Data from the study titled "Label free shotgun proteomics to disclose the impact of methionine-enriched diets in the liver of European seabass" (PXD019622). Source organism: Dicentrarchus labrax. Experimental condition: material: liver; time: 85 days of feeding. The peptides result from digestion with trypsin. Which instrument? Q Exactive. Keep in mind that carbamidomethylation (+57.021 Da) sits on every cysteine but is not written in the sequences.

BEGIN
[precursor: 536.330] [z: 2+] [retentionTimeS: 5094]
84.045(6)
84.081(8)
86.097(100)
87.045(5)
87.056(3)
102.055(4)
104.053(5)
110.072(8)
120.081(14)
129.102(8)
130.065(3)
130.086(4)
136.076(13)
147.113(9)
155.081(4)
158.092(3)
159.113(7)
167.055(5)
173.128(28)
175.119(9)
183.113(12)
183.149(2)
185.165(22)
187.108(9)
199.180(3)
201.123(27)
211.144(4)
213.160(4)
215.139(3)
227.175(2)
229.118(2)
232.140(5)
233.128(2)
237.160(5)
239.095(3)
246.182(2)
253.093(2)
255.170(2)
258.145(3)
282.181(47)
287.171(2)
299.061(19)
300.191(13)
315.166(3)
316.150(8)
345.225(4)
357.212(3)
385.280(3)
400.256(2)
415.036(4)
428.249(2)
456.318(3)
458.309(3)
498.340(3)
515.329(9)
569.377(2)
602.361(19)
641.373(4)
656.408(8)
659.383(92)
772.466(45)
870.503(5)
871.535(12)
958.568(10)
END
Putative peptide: ISVIGSGLIGR
Posterior probability: 0.99
Mods: none
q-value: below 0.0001
From protein: Crystallin, lambda 1 (cryl1, A0A8C4EZ84)
Protein positions: 9-19
Taxon: Dicentrarchus labrax
Observed mass: 1070.645 Da
Peak labels:
m/z 86.10: imm L/I
m/z 158.09: y1-NH3
m/z 159.11: internal SV-CO
m/z 173.13: a2
m/z 175.12: y1
m/z 183.11: b2-H2O
m/z 185.17: internal VI-CO
m/z 187.11: internal SV
m/z 199.18: internal LI-CO
m/z 201.12: b2
m/z 213.16: internal VI
m/z 227.18: internal LI
m/z 232.14: y2
m/z 258.15: internal IGS
m/z 282.18: b3-H2O
m/z 300.19: b3
m/z 315.17: internal IGSG
m/z 345.23: y3
m/z 357.21: internal SVIG
m/z 458.31: y4
m/z 515.33: y5
m/z 602.36: y6
m/z 641.37: y7-H2O
m/z 659.38: y7
m/z 772.47: y8
m/z 871.54: y9
m/z 958.57: y10